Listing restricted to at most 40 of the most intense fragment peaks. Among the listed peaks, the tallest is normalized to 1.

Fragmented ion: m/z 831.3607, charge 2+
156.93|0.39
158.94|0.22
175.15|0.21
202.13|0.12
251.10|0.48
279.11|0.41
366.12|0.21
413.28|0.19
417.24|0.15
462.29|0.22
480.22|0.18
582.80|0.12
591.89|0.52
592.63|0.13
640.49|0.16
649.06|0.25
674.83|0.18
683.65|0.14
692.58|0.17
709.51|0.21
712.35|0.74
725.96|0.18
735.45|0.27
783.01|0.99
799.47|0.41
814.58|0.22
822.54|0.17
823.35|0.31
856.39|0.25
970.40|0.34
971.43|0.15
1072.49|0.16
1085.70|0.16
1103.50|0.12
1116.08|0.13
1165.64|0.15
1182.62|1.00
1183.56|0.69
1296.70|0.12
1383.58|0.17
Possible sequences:
1. MFSNPDNGSPAMTHR - confident, 99%
Mods: none
Monoisotopic mass: 1660.7086 Da
Precursor error: -1.1 ppm
Explained intensity: 62%
Protein: Electrogenic sodium bicarbonate cotransporter 1 (Slc4a4, O88343)
Protein positions: 237-251
Organism: Mus musculus
Measured neutral mass: 1660.707 Da
Fragment ions:
156.93|0.39 "?"
158.94|0.22 "?"
175.15|0.21 "y1"
202.13|0.12 "?"
251.10|0.48 "a2"
279.11|0.41 "b2"
366.12|0.21 "b3"
413.28|0.19 "y3"
417.24|0.15 "?"
462.29|0.22 "b4-18"
480.22|0.18 "b4"
582.80|0.12 "y11-18^2+"
591.89|0.52 "y11^2+"
592.63|0.13 "?"
640.49|0.16 "?"
649.06|0.25 "y12^2+"
674.83|0.18 "?"
683.65|0.14 "?"
692.58|0.17 "y13^2+"
709.51|0.21 "?"
712.35|0.74 "y6"
725.96|0.18 "?"
735.45|0.27 "?"
783.01|0.99 "?"
799.47|0.41 "y7"
814.58|0.22 "?"
822.54|0.17 "prec-18^2+"
823.35|0.31 "?"
856.39|0.25 "y8"
970.40|0.34 "y9"
971.43|0.15 "y9 iso1"
1072.49|0.16 "?"
1085.70|0.16 "?"
1103.50|0.12 "?"
1116.08|0.13 "?"
1165.64|0.15 "?"
1182.62|1.00 "y11"
1183.56|0.69 "y11 iso1"
1296.70|0.12 "y12"
1383.58|0.17 "y13"

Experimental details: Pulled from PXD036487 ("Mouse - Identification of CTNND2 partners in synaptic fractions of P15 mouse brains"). Derived from Mus musculus. Conditions of this sample: strain: Swiss; material: brain synaptic membrane fraction; time: postnatal day 15. Proteins were cut into peptides with trypsin. MS instrument: Orbitrap Fusion | fragmentation: HCD. Fragment masses are of low resolution, good to about 0.5 m/z.